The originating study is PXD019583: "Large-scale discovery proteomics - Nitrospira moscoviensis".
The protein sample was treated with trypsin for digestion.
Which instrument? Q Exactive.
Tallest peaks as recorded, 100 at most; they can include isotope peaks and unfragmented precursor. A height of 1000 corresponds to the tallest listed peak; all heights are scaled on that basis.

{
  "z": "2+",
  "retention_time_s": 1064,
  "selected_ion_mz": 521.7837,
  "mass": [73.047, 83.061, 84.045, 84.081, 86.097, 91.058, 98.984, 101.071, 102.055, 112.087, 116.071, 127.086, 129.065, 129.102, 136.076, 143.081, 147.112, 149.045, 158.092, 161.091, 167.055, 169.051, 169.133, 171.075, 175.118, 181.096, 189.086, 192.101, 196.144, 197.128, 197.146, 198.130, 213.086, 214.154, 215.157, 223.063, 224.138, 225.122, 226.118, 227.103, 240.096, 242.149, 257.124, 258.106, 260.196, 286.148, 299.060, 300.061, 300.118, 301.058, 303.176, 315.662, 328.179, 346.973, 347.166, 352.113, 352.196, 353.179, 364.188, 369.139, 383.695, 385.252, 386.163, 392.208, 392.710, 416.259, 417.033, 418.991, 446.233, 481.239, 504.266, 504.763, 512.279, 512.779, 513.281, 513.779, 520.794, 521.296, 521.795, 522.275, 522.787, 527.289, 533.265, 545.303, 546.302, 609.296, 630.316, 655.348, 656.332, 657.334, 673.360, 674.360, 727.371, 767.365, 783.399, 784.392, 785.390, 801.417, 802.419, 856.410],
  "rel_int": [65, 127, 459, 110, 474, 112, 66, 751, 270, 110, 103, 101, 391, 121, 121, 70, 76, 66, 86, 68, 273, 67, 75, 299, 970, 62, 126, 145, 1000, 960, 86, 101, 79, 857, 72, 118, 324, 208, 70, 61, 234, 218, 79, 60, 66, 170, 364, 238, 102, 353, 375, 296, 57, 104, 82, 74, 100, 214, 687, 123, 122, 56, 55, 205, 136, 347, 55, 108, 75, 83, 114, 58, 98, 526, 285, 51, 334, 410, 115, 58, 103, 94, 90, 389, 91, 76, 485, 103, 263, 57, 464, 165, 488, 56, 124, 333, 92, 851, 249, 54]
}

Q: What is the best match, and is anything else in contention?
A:
1. QIQQEIQR [0.99]

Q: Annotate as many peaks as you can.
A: 175.12 is y1 +R | 303.18 is y2 +Q | 416.26 is y3 +I | 545.30 is y4 +E | 673.36 is y5 +Q | 801.42 is y6 +Q | 242.15 is b2 +QI | 158.09 is y1-NH3 | 286.15 is y2-NH3 | 527.29 is y4-H2O | 655.35 is y5-H2O | 656.33 is y5-NH3 | 328.18 is y5-H2O^2 | 784.39 is y6-NH3 | 392.21 is y6-H2O^2 | 224.14 is b2-H2O | 225.12 is b2-NH3 | 352.20 is b3-H2O | 353.18 is b3-NH3 | 481.24 is b4-NH3 | 609.30 is b5-H2O | 101.07 is a1 | 214.15 is a2 | 512.78 is precursor-H2O^2 | 240.10 is int. QE-H2O | 257.12 is int. QQ | 258.11 is int. QE | 386.16 is int. QQE | 84.05 is imm. E-H2O | 86.10 is imm. L/I | 102.06 is imm. E | 112.09 is imm. R-NH3 | 215.16 is a2 13C | 392.71 is y6-H2O^2 13C | 513.28 is precursor-H2O^2 13C | 513.78 is precursor-H2O^2 13C2 | 546.30 is y4 13C | 657.33 is y5-NH3 13C | 674.36 is y5 13C | 785.39 is y6-NH3 13C | 802.42 is y6 13C